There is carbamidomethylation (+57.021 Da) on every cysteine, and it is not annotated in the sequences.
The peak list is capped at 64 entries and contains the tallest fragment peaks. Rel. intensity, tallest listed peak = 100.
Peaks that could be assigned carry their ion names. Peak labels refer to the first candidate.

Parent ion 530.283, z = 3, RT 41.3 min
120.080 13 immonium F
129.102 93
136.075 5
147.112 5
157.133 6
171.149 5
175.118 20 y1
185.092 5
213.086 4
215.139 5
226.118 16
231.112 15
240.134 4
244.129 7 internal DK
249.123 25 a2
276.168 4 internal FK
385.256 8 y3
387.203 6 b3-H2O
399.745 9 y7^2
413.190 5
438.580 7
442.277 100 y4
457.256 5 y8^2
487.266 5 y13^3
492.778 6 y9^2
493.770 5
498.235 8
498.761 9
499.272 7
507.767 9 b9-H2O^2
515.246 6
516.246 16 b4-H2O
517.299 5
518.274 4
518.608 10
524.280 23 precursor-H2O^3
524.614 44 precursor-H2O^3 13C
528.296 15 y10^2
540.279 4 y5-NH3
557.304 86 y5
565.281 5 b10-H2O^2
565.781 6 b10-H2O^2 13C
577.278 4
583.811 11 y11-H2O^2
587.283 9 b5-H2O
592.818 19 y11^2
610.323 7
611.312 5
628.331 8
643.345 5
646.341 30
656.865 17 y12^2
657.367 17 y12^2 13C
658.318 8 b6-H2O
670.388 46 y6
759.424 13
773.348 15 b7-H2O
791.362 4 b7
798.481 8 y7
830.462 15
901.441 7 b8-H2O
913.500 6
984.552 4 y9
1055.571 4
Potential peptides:
1. EFKEAADKLDGPLR: 99%
Theoretical neutral mass: 1587.8257 Da | Explained intensity: 64% | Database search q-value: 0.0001 | Protein: magnesium-protoporphyrin IX monomethyl ester (oxidative) cyclase (KIW84_032779, A0A9D4XUV2) | Organism: Pisum sativum | Order taken from the database: P12-L13

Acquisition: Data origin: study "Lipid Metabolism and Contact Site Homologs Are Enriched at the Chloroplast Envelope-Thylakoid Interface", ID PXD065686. The biological source of the sample is Lathyrus oleraceus. Conditions of this sample: material: chloroplast membrane fraction; extract: sucrose gradient membrane fraction, in-gel tryptic digest. Cleaved with trypsin. The spectra were recorded on Orbitrap Eclipse.